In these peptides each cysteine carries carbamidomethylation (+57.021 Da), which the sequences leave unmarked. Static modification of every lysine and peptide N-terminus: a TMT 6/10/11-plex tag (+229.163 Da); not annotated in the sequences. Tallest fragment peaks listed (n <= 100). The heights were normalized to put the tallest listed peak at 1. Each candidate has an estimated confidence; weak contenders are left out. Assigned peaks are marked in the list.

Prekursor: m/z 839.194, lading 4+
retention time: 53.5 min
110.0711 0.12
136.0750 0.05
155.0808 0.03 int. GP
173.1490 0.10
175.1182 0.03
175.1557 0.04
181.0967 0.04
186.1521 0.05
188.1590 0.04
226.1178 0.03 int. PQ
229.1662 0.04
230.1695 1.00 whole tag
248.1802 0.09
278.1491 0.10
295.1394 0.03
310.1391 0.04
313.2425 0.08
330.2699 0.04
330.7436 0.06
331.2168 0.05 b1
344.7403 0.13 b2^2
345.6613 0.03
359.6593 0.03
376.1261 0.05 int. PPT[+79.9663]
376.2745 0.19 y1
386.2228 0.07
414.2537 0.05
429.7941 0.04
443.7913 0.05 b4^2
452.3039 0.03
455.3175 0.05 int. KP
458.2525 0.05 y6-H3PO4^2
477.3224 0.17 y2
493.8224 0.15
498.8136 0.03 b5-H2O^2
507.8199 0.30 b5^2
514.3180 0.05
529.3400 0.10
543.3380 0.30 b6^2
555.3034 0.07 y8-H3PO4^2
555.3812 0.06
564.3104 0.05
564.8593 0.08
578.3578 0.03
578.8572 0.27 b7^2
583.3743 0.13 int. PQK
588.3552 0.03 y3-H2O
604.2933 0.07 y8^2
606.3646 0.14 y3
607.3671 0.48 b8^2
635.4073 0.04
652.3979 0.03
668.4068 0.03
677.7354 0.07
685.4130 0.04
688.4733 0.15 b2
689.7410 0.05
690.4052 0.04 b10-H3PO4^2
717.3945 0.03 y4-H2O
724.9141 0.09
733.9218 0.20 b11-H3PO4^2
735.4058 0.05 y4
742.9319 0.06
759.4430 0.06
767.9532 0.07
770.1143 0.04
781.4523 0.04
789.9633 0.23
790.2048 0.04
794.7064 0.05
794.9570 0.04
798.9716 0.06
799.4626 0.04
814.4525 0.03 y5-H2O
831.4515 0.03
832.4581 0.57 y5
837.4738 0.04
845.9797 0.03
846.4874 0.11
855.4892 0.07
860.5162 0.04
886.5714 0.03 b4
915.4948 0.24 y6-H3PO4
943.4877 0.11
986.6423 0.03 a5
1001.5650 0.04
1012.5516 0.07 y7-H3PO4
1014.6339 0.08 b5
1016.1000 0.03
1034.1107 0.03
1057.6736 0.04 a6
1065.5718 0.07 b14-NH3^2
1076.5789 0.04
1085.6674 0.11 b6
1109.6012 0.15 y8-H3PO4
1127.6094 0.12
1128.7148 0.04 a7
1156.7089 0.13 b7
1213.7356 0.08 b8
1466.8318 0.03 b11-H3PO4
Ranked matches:
1. TKPTQAAGPS[+79.9663]SPQKPPT[+79.9663]PEETK	low
2. TKPTQAAGPSS[+79.9663]PQKPPT[+79.9663]PEETK	low

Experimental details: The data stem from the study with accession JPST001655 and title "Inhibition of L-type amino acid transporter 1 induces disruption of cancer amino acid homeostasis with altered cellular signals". organism=Homo sapiens. The sample: material: biliary tract cancer cells; strain: KKU-100; time: 15 min; extract: Fe(III)-IMAC phosphopeptide enrichment. Peptides were generated by digestion with trypsin. Measurements were performed with Q Exactive as the instrument.